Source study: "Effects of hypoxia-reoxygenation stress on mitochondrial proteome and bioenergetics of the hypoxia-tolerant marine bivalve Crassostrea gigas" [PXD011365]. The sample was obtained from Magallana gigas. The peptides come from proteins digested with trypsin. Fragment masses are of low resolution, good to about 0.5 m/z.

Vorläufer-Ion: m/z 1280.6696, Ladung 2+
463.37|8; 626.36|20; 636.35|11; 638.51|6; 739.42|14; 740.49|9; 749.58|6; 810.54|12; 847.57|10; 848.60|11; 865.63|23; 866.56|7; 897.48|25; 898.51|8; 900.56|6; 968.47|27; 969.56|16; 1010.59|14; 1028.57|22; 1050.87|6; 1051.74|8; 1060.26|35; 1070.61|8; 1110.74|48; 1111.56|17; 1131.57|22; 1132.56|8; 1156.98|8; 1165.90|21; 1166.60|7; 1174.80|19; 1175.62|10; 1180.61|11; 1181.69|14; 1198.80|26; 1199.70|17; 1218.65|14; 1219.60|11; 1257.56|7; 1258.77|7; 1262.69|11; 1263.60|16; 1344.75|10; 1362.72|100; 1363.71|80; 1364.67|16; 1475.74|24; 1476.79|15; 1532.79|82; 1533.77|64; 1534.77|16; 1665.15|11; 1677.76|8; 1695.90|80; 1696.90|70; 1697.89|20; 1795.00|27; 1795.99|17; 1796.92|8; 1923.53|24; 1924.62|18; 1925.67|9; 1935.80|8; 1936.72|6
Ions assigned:
463.37: y5
626.36: y6
638.51: b6
739.42: y7
740.49: y7 13C
749.58: b7-NH3
810.54: y8
847.57: b8-H2O
848.60: b8-NH3 or y17²⁺
865.63: b8
866.56: b8 13C
897.48: y9
898.51: y9 13C
968.47: y10
969.56: y10 13C
1010.59: b9-H2O
1028.57: b9
1060.26: y21²⁺
1110.74: y22²⁺
1131.57: y11
1132.56: y11 13C
1174.80: y23²⁺
1180.61: b11-H2O
1181.69: b11-NH3
1198.80: b11
1199.70: b11 13C
1218.65: y12
1219.60: y12 13C
1257.56: y13-H2O
1258.77: y13-NH3
1344.75: y14-H2O
1362.72: y14
1363.71: y14 13C
1475.74: y15
1476.79: y15 13C
1532.79: y16
1533.77: y16 13C
1677.76: y17-H2O
1695.90: y17
1696.90: y17 13C
1795.00: y18
1795.99: y18 13C
Rank 1: LVQTPVQVYGLSGSYASALYSAASK 0.99
Monoisotopic mass: 2559.3221 Da | Precursor mass error: +1.0 ppm | Share of listed intensity explained: 80% | Protein's organism: Magallana gigas